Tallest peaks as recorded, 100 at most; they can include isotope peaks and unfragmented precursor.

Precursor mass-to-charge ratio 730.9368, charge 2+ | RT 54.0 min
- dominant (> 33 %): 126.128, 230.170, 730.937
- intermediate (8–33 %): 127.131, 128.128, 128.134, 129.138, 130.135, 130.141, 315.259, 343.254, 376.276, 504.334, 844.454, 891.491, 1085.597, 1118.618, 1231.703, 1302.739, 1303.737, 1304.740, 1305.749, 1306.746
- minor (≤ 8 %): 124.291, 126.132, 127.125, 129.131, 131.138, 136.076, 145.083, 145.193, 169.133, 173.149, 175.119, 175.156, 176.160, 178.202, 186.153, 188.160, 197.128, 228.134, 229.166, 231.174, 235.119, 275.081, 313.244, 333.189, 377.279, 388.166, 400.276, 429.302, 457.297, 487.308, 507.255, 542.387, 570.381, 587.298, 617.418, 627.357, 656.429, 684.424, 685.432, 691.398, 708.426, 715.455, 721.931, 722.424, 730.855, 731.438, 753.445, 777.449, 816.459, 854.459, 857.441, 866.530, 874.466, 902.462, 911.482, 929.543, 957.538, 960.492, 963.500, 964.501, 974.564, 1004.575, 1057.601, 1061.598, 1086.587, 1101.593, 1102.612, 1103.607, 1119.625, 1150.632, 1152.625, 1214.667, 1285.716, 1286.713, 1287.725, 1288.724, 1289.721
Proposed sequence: (+229.16)-IGGINC(+57.02)LQK(+229.16)
Reliability: confident
Competing matches: none in contention
Formula: C58[13C]8H115N15[15N]2O17S
Calculated monoisotopic mass: 1459.8587 Da
Error: +0.3 ppm
Bonds covered: 8 of 8
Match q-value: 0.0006
Marked peaks:
126.128  reporter ion
126.132  reporter ion
127.125  reporter ion
127.131  reporter ion
128.128  reporter ion
128.134  reporter ion
129.131  reporter ion
129.138  reporter ion
130.135  reporter ion
130.141  reporter ion
131.138  reporter ion
228.134  IN internal
230.170  whole tag
231.174  whole tag 13C
275.081  NC(+57.02) internal
315.259  a1
343.254  b1
376.276  y1
377.279  y1 13C
388.166  INC(+57.02) internal
400.276  b2
429.302  a3
457.297  b3
487.308  y2-NH3
504.334  y2
542.387  a4
570.381  b4
617.418  y3
656.429  a5
684.424  b5
685.432  b5 13C
721.931  p-H2O^2
722.424  p-NH3^2
730.937  p^2
731.438  p^2 13C
777.449  y4
816.459  a6
844.454  b6
874.466  y5-NH3
891.491  y5
929.543  a7
957.538  b7
1004.575  y6
1057.601  a8
1061.598  y7
1085.597  b8
1101.593  y8-NH3
1118.618  y8
1119.625  y8 13C

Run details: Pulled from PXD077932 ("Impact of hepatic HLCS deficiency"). Material from Mus musculus was analysed. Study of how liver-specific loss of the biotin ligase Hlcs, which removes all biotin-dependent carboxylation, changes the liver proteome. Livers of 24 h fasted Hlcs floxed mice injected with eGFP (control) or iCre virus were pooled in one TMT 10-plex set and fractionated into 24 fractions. Sample details: run type: fraction series; material: liver; genotype: Hlcs floxed; time: 24 h fasted; tmt mix: eGFP-injected control and iCre-injected Hlcs liver knockout; fraction: 11. Digest: trypsin. How were the spectra acquired? On Orbitrap Fusion Lumos, using HCD.